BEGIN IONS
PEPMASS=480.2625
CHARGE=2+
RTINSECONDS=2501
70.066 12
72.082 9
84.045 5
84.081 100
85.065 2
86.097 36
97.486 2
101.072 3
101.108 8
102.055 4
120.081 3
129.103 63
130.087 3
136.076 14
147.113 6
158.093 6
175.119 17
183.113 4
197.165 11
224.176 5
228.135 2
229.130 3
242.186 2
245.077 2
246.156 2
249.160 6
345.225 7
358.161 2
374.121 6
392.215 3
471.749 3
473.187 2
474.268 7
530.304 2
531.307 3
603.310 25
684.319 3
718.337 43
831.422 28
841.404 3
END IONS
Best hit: KLDEEVAR
Probability: 99%
Close rivals: none close
Mods: none
Molecular formula: C40H70N12O15
Monoisotopic mass: 958.5084 Da
Error: +2.2 ppm
Share of listed intensity explained: 69%
Bonds covered: 7 of 7
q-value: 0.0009
Measured neutral mass: 958.510 Da
Peak identities: 175.119 [y1], 246.156 [y2], 345.225 [y3], 474.268 [y4], 603.310 [y5], 718.337 [y6], 831.422 [y7], 242.186 [b2], 158.093 [y1-NH3], 229.130 [y2-NH3], 224.176 [b2-H2O], 101.108 [a1], 471.749 [prec-NH3 2+], 245.077 [internal-DE], 358.161 [internal-LDE], 374.121 [internal-DEE], 473.187 [internal-DEEV], 72.082 [imm V], 84.045 [imm E-H2O], 84.081 [imm K-NH3], 86.097 [imm L/I], 102.055 [imm E]

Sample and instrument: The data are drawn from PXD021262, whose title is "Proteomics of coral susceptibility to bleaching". Coral tissue and skeleton crushed, sonicated in 6 M urea, reduced (TCEP), alkylated (IAA), trypsin digested, C18 desalted with PRTC standard; 90 min 5–35% acetonitrile gradient on 40 cm C18 column, Q Exactive HF, DDA. The sample: organism: Montipora capitata; material: coral tissue and skeletal matrix. Peptides were produced with trypsin as the protease. The method of fragmentation was HCD.